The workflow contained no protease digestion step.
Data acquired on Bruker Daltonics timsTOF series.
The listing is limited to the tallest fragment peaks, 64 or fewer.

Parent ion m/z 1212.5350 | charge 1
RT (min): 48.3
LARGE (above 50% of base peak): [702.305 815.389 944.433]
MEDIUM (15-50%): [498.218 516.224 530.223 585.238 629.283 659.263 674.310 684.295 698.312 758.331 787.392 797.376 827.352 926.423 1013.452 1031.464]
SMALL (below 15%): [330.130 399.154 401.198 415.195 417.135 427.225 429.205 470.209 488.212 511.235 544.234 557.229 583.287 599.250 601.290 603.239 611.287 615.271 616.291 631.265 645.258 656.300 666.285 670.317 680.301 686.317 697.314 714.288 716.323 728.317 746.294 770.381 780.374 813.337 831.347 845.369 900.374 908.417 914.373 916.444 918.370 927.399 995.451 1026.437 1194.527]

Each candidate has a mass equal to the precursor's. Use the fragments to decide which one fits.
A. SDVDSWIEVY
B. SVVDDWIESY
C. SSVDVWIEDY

The answer is B. The number of matched b and y ions is 1 for A, 9 for B and 4 for C.

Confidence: 0.99
Peak assignments: y4 (511.24); y5 (697.31); y8 (1026.44); b4 (401.20); b5 (516.22); b6 (702.31); b7 (815.39); b8 (944.43); b9 (1031.46); b5-H2O (498.22); b6-H2O (684.30); b7-H2O (797.38); b8-H2O (926.42); b9-H2O (1013.45); a6 (674.31); a7 (787.39); a8 (916.44); precursor-H2O (1194.53); VDD internal (330.13); DWI internal (415.20); DDW internal (417.14); WIE internal (429.21); DDWI internal (530.22); DWIE internal (544.23)